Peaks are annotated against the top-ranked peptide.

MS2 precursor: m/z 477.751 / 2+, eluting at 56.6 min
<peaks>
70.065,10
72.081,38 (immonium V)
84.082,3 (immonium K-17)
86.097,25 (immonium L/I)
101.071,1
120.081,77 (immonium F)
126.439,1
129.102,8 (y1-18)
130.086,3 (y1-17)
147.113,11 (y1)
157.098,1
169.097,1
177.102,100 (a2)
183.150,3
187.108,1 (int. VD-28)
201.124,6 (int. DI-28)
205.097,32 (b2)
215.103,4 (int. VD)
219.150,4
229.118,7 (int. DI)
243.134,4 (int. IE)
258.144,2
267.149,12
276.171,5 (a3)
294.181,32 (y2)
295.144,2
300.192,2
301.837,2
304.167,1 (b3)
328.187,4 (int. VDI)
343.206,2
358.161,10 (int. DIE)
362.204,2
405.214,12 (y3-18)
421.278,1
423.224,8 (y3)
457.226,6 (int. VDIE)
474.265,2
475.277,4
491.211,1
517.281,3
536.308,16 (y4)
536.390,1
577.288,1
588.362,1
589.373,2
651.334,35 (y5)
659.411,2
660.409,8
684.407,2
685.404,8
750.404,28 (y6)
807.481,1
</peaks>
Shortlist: {"GFVDIEFK": "firm"}
Elemental formula: C46H67N9O13 | Calculated mass: 953.4858 Da | Matched intensity: 85% | Cleavages seen: 6 of 7 | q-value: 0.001 | Order not shown by the fragments: G1-F2

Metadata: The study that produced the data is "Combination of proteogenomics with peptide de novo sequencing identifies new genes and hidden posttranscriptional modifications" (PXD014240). Taxon: Sordaria macrospora. Experimental condition: strain: R19027 (wild type); genotype: wild type; genome: PRJNA391581; material: mycelium; time: 7 days; medium: BMM liquid medium; method: trypsin digestion, pH 8. Proteins were proteolysed with trypsin.